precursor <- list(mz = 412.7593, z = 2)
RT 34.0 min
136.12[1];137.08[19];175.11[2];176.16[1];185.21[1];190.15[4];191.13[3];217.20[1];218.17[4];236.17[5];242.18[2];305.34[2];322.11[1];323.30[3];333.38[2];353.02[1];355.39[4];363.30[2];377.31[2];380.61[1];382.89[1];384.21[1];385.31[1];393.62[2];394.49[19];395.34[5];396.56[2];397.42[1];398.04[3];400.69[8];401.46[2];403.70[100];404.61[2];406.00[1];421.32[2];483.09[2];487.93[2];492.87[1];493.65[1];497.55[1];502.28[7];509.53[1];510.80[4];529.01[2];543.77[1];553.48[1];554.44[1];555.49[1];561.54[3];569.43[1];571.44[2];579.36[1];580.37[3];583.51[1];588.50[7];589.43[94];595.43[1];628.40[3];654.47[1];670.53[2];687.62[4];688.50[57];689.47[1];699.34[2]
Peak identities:
* 355.39 = y3 +LGR(+10)
* 502.28 = y4 +F
* 589.43 = y5 +S
* 688.50 = y6 +V
* 236.17 = b2 +K(+8)V
* 323.30 = b3 +S
* 571.44 = y5-H2O
* 218.17 = b2-H2O
* 403.70 = precursor-H2O^2
* 689.47 = y6 13C
Top hit: K(+8)VSFLGR(+10) - secure, 99%
Elemental formula: C25[13C]12H63N5[15N]6O9
Mass error: +0.7 ppm
Bond coverage: 4 of 6
Order not shown by the fragments: L5-R7

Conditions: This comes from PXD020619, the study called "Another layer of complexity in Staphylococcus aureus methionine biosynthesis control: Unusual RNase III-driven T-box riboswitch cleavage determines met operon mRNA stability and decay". Origin (species): Staphylococcus aureus subsp. aureus str. Newman. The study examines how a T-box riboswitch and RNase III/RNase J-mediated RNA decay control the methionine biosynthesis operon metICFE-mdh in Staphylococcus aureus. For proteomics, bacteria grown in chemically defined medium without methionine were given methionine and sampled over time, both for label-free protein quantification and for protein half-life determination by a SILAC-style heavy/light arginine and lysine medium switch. Proteins were digested with trypsin. Method used for fragmentation: CID. Fragments were measured at unit resolution, so match them within 0.5 m/z.